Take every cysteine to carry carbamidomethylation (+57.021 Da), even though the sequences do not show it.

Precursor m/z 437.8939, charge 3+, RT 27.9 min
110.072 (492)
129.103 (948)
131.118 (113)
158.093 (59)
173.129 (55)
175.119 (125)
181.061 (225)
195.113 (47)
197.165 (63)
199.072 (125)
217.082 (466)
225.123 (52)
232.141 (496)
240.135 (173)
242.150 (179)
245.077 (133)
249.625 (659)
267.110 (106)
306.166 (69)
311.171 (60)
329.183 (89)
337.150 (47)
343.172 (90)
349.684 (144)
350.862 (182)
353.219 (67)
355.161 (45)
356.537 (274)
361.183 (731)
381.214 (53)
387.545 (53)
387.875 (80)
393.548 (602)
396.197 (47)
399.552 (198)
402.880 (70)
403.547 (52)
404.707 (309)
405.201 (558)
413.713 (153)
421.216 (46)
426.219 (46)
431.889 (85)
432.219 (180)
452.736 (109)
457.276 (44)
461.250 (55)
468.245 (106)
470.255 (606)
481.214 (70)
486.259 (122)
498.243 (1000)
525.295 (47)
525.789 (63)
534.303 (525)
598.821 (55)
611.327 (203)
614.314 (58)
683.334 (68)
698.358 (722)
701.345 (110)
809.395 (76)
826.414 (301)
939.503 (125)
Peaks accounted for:
498.243 y4+
361.183 y3+
698.358 y6+
249.625 y4++
470.255 y8++
405.201 y7-NH3++
534.303 y9++
232.141 y2+
110.072 immonium H
217.082 a2+
404.707 y7-H2O++
826.414 y7+
356.537 y9+++
611.327 y5+
399.552 y10+++
432.219 p-NH3+++
242.150 internal LQ
413.713 y7++
349.684 y6++
245.077 b2+
939.503 y8+
175.119 y1+
486.259 b4+
701.345 b6+
267.110 internal HE
468.245 b4-H2O+
343.172 y3-H2O+
329.183 internal LQS
431.889 p-H2O+++
809.395 y7-NH3+
481.214 y4-NH3+
306.166 y5++
683.334 b6-H2O+
525.789 y9-NH3++
311.171 internal LQS-H2O
158.093 y1-NH3+
614.314 b5+
461.250 y8-H2O++
598.821 y10++
525.295 y9-H2O++
355.161 b3-H2O+
457.276 internal KLQS
Match: DEKLQSLHEGR - 0.99
Precursor mass error: +1.5 ppm | Cleavages seen: 10 of 10 | From protein: Rho GTPase-activating protein 8 (ARHGAP8, P85298) | Protein's organism: Homo sapiens

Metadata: The biological source of the sample is Homo sapiens. The peptide ions were fragmented by HCD.